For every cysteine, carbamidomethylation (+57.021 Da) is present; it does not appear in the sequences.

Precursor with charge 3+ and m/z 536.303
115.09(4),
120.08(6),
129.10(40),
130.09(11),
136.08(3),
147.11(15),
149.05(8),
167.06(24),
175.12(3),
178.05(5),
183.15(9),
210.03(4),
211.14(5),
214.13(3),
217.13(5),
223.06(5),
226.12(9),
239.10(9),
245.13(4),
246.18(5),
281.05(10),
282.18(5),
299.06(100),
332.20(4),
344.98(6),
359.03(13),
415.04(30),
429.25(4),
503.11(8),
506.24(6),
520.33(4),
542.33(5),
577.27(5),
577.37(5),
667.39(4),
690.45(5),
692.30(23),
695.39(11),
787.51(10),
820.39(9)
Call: GRYEADKPLAFLVK
Est. probability: 99%
Alternative assignments: none
Modifications: none; Elemental formula: C75H119N19O20; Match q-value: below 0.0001
Assigned peaks: imm F 120.08, y1-H2O 129.10, y1-NH3 130.09, imm Y 136.08, y1 147.11, b2 214.13, y2 246.18, internal-PLA 282.18, internal-LAF 332.20, internal-PLAF 429.25, b4 506.24, y10-H2O^2 542.33, b5 577.27, y5 577.37, y6 690.45, b6 692.30, y7 787.51, b7 820.39

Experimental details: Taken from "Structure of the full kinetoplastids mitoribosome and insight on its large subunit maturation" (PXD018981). Organisms in this study: Leishmania tarentolae and Trypanosoma cruzi cruzi. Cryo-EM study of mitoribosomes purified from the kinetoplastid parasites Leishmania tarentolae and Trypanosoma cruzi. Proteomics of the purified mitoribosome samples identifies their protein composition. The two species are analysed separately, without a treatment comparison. Protein digestion was performed with trypsin. How were the spectra acquired? On Q Exactive, using HCD.